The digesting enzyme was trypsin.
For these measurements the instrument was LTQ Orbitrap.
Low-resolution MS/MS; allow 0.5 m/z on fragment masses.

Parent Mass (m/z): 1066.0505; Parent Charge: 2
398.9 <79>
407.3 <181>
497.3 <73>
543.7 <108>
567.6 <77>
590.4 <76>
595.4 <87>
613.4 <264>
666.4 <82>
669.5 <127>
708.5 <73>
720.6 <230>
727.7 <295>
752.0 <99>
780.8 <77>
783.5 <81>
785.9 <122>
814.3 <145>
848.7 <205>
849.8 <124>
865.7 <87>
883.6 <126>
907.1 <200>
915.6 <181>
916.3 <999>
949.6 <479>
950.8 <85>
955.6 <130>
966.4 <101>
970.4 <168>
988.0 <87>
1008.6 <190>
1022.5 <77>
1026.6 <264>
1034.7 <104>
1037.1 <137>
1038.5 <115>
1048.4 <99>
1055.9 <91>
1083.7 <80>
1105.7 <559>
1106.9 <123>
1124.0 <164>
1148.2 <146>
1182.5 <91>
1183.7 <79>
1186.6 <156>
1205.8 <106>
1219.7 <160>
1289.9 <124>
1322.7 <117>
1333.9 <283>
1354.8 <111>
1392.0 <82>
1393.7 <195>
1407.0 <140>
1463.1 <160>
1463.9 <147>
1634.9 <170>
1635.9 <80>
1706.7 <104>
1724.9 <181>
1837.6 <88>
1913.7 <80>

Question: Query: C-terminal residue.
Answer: Lysine [K].

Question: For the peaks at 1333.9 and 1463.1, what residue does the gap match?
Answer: The gap is 129.2, which matches glutamate (E), residue mass 129.0.

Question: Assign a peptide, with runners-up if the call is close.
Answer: DGQPVTAEDLGVTGALTVLM(+15.99)K (very strong, 99%)

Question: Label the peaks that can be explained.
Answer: 407.3 = y(3); 720.6 = y(6); 848.7 = y(8); 949.6 = y(9); 1105.7 = y(11); 1333.9 = y(13); 1463.1 = y(14); 1634.9 = y(16); 916.3 = y(18) 2+; 497.3 = b(5); 669.5 = b(7); 1026.6 = b(10); 1083.7 = b(11); 1182.5 = b(12); 1724.9 = b(18); 590.4 = y(5)-NH3; 1322.7 = b(14)-H2O; 1393.7 = b(15)-H2O; 1008.6 = b(10)-H2O or y(20) 2+; 849.8 = y(8) isotope; 1106.9 = y(11) isotope; 1183.7 = b(12) isotope; 1463.9 = y(14) isotope; 1635.9 = y(16) isotope

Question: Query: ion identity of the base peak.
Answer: The m/z 916.3 peak is y(18) 2+, meaning the last 18 residues (PVTAEDLGVTGALTVLMK), charge 2+.

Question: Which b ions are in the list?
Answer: b5, b7, b10, b11, b12 and b18.

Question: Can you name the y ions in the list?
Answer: y3, y6, y8, y9, y11, y13, y14, y16 and y18.

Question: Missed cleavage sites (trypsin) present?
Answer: Zero missed sites.